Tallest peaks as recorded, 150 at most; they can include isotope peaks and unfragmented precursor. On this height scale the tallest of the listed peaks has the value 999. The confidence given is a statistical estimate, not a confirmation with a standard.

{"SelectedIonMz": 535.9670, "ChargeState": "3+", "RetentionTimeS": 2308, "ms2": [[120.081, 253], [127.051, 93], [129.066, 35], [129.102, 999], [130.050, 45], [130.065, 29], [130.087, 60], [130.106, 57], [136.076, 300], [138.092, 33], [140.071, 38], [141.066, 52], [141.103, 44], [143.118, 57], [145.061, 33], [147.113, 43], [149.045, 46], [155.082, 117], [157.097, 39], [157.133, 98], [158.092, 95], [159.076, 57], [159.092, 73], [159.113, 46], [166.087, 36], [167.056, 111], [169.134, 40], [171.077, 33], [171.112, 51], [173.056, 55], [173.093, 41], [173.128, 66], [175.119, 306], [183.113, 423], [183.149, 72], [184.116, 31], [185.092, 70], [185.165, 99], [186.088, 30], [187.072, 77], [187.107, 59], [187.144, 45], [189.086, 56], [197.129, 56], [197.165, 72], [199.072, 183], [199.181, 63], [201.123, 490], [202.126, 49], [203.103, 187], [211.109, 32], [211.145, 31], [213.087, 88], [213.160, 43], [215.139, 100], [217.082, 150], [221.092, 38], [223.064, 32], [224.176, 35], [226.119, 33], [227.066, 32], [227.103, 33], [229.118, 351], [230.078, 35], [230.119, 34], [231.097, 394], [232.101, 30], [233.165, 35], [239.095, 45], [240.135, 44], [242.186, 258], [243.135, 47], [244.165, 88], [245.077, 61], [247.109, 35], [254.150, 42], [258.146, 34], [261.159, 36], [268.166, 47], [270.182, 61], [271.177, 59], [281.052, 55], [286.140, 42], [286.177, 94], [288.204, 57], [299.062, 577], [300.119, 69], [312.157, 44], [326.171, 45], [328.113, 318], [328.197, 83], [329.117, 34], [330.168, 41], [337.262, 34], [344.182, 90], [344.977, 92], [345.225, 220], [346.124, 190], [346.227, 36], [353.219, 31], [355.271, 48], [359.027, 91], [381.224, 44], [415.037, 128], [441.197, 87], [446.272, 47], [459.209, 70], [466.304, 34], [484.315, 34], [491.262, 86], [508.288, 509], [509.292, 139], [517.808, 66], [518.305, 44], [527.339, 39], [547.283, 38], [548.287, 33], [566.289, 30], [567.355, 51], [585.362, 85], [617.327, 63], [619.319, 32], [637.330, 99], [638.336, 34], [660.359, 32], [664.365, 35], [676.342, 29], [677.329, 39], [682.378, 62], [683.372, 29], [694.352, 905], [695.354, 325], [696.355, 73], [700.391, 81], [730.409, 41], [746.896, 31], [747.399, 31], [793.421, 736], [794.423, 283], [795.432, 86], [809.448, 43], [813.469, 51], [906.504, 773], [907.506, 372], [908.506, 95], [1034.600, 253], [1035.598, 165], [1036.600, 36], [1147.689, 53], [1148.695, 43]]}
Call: LDTELKLVGEYGLR, probability 99%
Calculated monoisotopic mass: 1604.8774 Da
Backbone bonds with an ion: 12 of 13
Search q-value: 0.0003
Observed mass: 1604.879 Da
Order taken from the database: L1-D2
Marked peaks:
m/z 175.119: y1
m/z 288.204: y2
m/z 345.225: y3
m/z 508.288: y4
m/z 637.330: y5
m/z 694.352: y6
m/z 793.421: y7
m/z 906.504: y8
m/z 1034.600: y9
m/z 517.808: y9++
m/z 1147.689: y10
m/z 229.118: b2
m/z 330.168: b3
m/z 459.209: b4
m/z 700.391: b6
m/z 813.469: b7
m/z 158.092: y1-NH3
m/z 271.177: y2-NH3
m/z 328.197: y3-NH3
m/z 491.262: y4-NH3
m/z 619.319: y5-H2O
m/z 676.342: y6-H2O
m/z 677.329: y6-NH3
m/z 211.109: b2-H2O
m/z 312.157: b3-H2O
m/z 441.197: b4-H2O
m/z 682.378: b6-H2O
m/z 201.123: a2
m/z 129.102: internal VG-CO
m/z 143.118: internal GL-CO
m/z 157.097: internal VG
m/z 159.076: internal GE-CO
m/z 171.112: internal GL
m/z 185.165: internal LV-CO
m/z 187.072: internal GE
m/z 189.086: internal DT-CO
m/z 199.072: internal DT-H2O
m/z 203.103: internal TE-CO
m/z 213.087: internal TE-H2O
m/z 213.160: internal LV
m/z 215.139: internal EL-CO
m/z 217.082: internal DT
m/z 221.092: internal YG
m/z 231.097: internal TE
m/z 242.186: internal LK
m/z 243.135: internal EL
m/z 270.182: internal LVG
m/z 286.140: internal VGE
m/z 326.171: internal TEL-H2O
m/z 328.113: internal DTE-H2O
m/z 344.182: internal TEL
m/z 346.124: internal DTE
m/z 355.271: internal LKL
m/z 484.315: internal ELKL
m/z 136.076: Imm-Y
m/z 202.126: a2 13C
m/z 230.119: b2 13C
m/z 232.101: internal TE 13C
m/z 329.117: internal DTE-H2O 13C
m/z 346.227: y3 13C
m/z 509.292: y4 13C
m/z 518.305: y9++ 13C
m/z 638.336: y5 13C
m/z 695.354: y6 13C
m/z 696.355: y6 13C2
m/z 794.423: y7 13C
m/z 795.432: y7 13C2
m/z 907.506: y8 13C
m/z 908.506: y8 13C2
m/z 1035.598: y9 13C
m/z 1036.600: y9 13C2
m/z 1148.695: y10 13C

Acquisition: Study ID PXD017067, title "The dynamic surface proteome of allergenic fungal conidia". Sample conditions: organism: Alternaria alternata; material: resting conidia. Digestion enzyme: trypsin. Note that the instrument was Q Exactive.